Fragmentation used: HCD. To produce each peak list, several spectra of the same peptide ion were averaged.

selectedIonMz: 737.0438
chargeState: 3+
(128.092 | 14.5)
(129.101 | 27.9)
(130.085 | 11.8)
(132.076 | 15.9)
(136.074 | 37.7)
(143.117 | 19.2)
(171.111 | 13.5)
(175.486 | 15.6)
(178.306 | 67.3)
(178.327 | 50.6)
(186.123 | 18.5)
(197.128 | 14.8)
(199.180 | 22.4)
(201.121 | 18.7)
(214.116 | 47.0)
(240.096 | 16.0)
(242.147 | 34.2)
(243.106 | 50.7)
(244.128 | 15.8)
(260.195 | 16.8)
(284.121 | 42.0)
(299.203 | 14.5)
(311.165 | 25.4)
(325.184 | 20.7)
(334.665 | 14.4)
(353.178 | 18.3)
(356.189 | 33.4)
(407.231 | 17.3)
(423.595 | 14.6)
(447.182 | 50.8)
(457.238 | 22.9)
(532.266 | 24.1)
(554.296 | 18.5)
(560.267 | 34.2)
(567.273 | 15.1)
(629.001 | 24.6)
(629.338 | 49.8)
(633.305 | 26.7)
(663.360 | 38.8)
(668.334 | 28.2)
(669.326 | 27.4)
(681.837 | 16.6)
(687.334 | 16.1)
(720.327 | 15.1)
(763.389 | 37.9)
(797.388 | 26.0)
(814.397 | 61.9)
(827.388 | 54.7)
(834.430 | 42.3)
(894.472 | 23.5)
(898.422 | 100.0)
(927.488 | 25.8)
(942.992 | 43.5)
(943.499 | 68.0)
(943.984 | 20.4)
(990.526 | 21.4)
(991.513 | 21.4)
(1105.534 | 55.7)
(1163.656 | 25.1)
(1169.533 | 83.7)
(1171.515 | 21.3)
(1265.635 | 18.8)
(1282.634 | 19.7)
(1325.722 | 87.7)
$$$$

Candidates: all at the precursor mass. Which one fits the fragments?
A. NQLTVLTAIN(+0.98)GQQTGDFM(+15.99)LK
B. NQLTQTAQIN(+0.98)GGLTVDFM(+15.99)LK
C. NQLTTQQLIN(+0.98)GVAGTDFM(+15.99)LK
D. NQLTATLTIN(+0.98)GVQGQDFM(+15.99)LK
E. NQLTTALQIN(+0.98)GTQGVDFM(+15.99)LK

Answer: C (NQLTTQQLIN(+0.98)GVAGTDFM(+15.99)LK). b and y ion matches: 10 for A, 8 for B, 13 for C, 10 for D and 9 for E.

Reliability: near certain
Ions assigned: 898.42 y(8); 1169.53 y(11); 814.40 b(7); 1105.53 y(11)-CH4SO; 827.39 y(7); 243.11 b(2); 834.43 y(8)-CH4SO; 763.39 y(7)-CH4SO; 356.19 b(3); 668.33 b(6)-H2O; 129.10 y(1)-H2O; 669.33 y(5); 633.31 y(12)-NH3²⁺; 797.39 b(7)-NH3; 927.49 b(8); 457.24 b(4); 990.53 y(10)-CH4SO; 991.51 y(10)-CH4SO+i; 1282.63 y(12); 554.30 y(4); 407.23 y(3); 260.20 y(2); 130.09 y(1)-NH3